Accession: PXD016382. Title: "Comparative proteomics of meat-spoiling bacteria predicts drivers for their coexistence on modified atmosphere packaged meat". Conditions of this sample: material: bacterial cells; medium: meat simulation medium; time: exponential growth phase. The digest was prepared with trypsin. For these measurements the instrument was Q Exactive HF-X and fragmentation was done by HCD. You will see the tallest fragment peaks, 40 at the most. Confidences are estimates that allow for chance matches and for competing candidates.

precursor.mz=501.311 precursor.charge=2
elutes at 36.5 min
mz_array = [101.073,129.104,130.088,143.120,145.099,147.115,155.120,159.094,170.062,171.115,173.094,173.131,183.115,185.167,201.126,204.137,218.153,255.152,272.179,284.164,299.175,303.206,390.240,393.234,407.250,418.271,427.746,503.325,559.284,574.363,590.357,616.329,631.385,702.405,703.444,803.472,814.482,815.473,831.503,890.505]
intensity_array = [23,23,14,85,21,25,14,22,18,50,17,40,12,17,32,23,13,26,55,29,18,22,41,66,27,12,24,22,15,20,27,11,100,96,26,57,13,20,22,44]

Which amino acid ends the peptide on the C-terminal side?
Residue: lysine (K).

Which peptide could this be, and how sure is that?
AVQLTATVAK
Confidence: 99%

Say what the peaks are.
101.073 is imm(Q), 129.104 is y1-H2O, 130.088 is y1-NH3, 143.120 is a2, 147.115 is y1, 171.115 is b2, 201.126 is y2-NH3, 218.153 is y2, 299.175 is b3, 407.250 is y8-H2O++, 418.271 is y4, 590.357 is y6, 703.444 is y7, 814.482 is y8-NH3, 831.503 is y8
Likely co-fragmented peptide: LSTAGAISVGK, 2+, precursor 502.30. Ions: 204.137 is y2, 303.206 is y3, 390.240 is y4, 503.325 is y5, 574.363 is y6, 631.385 is y7, 803.472 is y9, 890.505 is y10